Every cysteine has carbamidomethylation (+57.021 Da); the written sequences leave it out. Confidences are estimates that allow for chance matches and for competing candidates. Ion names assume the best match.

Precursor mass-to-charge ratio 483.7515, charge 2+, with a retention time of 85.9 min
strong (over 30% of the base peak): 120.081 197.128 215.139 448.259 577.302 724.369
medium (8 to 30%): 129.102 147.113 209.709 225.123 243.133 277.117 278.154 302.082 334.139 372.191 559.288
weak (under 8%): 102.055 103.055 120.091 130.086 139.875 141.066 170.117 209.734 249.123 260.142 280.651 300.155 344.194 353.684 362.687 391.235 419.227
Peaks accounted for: a1 102.055, immonium F 120.081, y1-H2O 129.102, y1-NH3 130.086, y1 147.113, a2 215.139, b2-H2O 225.123, b2 243.133, internal-FE-CO 249.123, y2-H2O 260.142, internal-FE 277.117, y2 278.154, internal-EGL 300.155, internal-FEG 334.139, y6-H2O++ 353.684, y6++ 362.687, b3-H2O 372.191, y3 391.235, y7++ 419.227, y4 448.259, y5-H2O 559.288, y5 577.302, y6 724.369
Rank 1: ELFEGLMK
ID confidence: 0.99
Mods: none | Formula: C44H71N9O13S | Theoretical neutral mass: 965.4892 Da | Mass error: -0.8 ppm | Matched intensity: 87% | Cleavages seen: 7 of 7 | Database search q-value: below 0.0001 | Species: Liquorilactobacillus hordei

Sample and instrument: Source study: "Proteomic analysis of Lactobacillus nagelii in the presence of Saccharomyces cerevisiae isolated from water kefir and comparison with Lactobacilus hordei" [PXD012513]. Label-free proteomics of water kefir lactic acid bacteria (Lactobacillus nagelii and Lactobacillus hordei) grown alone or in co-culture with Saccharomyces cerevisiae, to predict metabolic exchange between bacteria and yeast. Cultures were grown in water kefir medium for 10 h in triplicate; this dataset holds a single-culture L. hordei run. Protein cleavage by trypsin. Tandem mass spectra were obtained on Q Exactive HF by means of HCD fragmentation.